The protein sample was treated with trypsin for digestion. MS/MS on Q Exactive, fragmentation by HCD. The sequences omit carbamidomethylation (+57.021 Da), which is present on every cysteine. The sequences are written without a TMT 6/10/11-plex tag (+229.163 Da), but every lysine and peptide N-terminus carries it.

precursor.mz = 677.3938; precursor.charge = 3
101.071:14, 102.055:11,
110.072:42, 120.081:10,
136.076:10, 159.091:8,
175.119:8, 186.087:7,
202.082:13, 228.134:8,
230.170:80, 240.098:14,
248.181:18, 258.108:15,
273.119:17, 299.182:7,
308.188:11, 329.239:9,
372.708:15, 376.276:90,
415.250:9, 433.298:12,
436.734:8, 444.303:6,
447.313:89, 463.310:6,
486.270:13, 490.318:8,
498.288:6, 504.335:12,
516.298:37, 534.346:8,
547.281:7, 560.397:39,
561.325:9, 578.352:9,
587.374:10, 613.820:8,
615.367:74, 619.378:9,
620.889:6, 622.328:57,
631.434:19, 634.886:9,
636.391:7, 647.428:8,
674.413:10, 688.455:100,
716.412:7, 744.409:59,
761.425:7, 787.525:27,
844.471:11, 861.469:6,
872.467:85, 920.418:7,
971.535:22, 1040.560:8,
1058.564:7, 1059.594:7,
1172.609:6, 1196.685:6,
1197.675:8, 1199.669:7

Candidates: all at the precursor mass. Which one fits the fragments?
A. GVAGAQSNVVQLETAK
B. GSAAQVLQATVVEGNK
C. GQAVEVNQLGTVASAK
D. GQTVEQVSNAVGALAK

Answer: D

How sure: 99%
Fragment matches:
imm Q 101.071
imm E 102.055
internal-NA 186.087
internal-SN 202.082
internal-QV 228.134
intact tag 230.170
internal-EQ-H2O 240.098
internal-EQ 258.108
internal-SNA 273.119
y1 376.276
b2 415.250
y2 447.313
b3-H2O 498.288
b3 516.298
y3 560.397
a4 587.374
b4 615.367
y4 631.434
y11-H2O²⁺ 634.886
y5 688.455
a5 716.412
b5 744.409
y6 787.525
a6 844.471
b6 872.467
b7 971.535
b8-H2O 1040.560
b8 1058.564
b9 1172.609